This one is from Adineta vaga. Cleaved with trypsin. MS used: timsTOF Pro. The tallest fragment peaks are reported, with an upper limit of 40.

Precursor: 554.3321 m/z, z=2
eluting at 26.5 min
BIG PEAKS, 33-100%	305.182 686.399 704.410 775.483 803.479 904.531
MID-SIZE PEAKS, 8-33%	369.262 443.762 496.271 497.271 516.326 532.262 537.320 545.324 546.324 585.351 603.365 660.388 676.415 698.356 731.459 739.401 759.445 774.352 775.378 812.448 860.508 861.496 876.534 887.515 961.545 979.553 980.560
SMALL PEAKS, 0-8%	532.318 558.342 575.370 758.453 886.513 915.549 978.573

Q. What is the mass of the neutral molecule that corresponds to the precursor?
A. It is 1106.650 Da, since (m/z − 1.00728) × 2 gives that value.

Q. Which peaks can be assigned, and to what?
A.
  305.182 y3
  739.401 y7
  369.262 b3
  516.326 b4
  603.365 b5
  704.410 b6
  803.479 b7
  904.531 b8
  961.545 b9
  585.351 b5-H2O
  686.399 b6-H2O
  886.513 b8-H2O
  443.762 b8-H2O++
  575.370 a5
  676.415 a6
  775.483 a7
  876.534 a8
  545.324 p-H2O++

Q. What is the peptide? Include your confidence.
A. RLVFSTVTGK (very strong)

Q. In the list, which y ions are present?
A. y3 and y7.

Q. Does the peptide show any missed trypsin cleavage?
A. 1 left uncut: after R1.

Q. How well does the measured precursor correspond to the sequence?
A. The theoretical value, m/z 554.3297, yields a relative error of +4.4 ppm.

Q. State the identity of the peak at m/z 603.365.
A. Ion b5 is the peak at m/z 603.365: the first 5 residues (RLVFS), charge 1+.